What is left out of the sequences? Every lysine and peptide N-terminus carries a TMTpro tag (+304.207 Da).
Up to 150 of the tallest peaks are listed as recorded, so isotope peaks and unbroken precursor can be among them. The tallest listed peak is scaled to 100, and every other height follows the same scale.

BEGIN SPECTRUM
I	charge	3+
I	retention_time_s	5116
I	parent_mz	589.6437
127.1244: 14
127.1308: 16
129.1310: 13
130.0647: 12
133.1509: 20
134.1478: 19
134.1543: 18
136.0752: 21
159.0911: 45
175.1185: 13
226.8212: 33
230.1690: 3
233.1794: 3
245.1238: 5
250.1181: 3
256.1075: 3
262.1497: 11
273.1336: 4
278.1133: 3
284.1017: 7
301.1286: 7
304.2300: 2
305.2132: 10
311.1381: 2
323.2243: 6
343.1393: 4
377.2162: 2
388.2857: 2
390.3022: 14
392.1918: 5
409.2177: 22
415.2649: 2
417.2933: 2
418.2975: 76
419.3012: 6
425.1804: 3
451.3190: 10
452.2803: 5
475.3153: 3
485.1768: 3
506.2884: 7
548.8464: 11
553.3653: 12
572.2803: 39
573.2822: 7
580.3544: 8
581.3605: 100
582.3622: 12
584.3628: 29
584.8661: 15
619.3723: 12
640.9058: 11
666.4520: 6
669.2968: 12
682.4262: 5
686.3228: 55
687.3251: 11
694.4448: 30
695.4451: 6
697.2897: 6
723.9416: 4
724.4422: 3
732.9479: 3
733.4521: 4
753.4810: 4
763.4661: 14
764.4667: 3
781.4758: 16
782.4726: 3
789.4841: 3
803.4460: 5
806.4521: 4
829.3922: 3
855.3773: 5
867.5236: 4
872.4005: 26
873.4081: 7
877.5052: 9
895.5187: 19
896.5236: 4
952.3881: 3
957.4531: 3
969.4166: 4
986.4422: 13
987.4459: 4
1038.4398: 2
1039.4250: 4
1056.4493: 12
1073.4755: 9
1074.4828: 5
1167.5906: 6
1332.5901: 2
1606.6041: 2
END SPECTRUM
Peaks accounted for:
175.1185 → y1 +R
262.1497 → y2 +S
409.2177 → y3 +F
572.2803 → y4 +Y
686.3228 → y5 +N
872.4005 → y6 +W
986.4422 → y7 +N
1073.4755 → y8 +S
418.2975 → b1 +L
581.3605 → b2 +Y
694.4448 → b3 +L
781.4758 → b4 +S
895.5187 → b5 +N
245.1238 → y2-NH3
392.1918 → y3-NH3
669.2968 → y5-NH3
855.3773 → y6-NH3
969.4166 → y7-NH3
1056.4493 → y8-NH3
1332.5901 → y10-NH3
763.4661 → b4-H2O
877.5052 → b5-H2O
390.3022 → a1
553.3653 → a2
666.4520 → a3
753.4810 → a4
867.5236 → a5
250.1181 → internal-NY-CO
273.1336 → internal-NW-CO
278.1133 → internal-NY
301.1286 → internal-NW
311.1381 → internal-YF
425.1804 → internal-NYF
136.0752 → imm Y
159.0911 → imm W
305.2132 → whole tag
127.1244 → reporter
127.1308 → reporter
129.1310 → reporter
133.1509 → reporter
134.1478 → reporter
134.1543 → reporter
419.3012 → b1 13C
573.2822 → y4 13C
582.3622 → b2 13C
687.3251 → y5 13C
695.4451 → b3 13C
764.4667 → b4-H2O 13C
782.4726 → b4 13C
873.4081 → y6 13C
896.5236 → b5 13C
987.4459 → y7 13C
1074.4828 → y8 13C
Best hit: LYLSNWNYFSR
ID confidence: 99%
Mods: only the fixed ones; Chemical formula: C78[13C]7H120N18[15N]2O21; Matched intensity: 76%; Bonds covered: 10 of 10

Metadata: Sample from Bdellovibrio bacteriovorus HD100. Sample conditions: strain: HD100 and K-12 MG1655; material: cell pellet; genotype: wild type; medium: Ca/HEPES buffer. Proteins were proteolysed with trypsin. The experiment used Orbitrap Fusion Lumos as its mass spectrometer.